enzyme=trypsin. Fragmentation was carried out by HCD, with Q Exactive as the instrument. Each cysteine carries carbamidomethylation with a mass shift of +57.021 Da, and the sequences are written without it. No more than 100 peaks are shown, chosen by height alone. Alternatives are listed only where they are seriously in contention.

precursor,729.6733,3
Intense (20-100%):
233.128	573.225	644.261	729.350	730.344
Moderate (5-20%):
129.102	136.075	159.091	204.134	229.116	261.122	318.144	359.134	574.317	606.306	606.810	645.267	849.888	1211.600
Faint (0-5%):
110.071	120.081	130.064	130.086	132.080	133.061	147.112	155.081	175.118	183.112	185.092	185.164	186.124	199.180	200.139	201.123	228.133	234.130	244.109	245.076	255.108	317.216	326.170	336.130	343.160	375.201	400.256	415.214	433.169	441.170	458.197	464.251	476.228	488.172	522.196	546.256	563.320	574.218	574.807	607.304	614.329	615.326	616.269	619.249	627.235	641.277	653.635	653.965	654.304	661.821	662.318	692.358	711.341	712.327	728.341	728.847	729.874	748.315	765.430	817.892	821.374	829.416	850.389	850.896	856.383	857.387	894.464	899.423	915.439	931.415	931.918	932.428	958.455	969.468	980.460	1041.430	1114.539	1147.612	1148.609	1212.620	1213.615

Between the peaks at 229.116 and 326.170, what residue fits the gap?
The separation is 97.054, consistent with proline (P) at residue mass 97.053.

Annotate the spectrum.
imm H = 110.071, y1-H2O = 129.102, y1-NH3 = 130.086, imm Y = 136.075, y1 = 147.112, imm W = 159.091, y2-H2O = 186.124, a2 = 201.123, y2 = 204.134, b2 = 229.116, y3 = 317.216, int PYG = 318.144, b3 = 326.170, int GWD = 359.134, y7^2 = 415.214, int DPYG = 433.169, y4 = 464.251, int GWDE = 488.172, int YGWD = 522.196, b5 = 546.256, y5 = 563.320, y11^2 = 606.306, y11^2+i = 606.810, int PYGWD = 619.249, y17^3 = 653.635, y17^3+i = 653.965, y17^3+2i = 654.304, y12-H2O^2 = 661.821, y12-H2O^2+i = 662.318, y6 = 692.358, b13^2 = 748.315, y15-CH4SO^2 = 817.892, y14^2 = 821.374, y7 = 829.416, y15^2 = 849.888, y15^2+i = 850.389, y15^2+2i = 850.896, y8-CH4SO = 894.464, y16-CH4SO^2 = 899.423, y16^2 = 931.415, y16^2+i = 931.918, y16^2+2i = 932.428, y8 = 958.455, y10 = 1114.539, y11 = 1211.600

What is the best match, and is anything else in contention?
IDPYGWDEPGVEHEVM(ox)LGK (99%)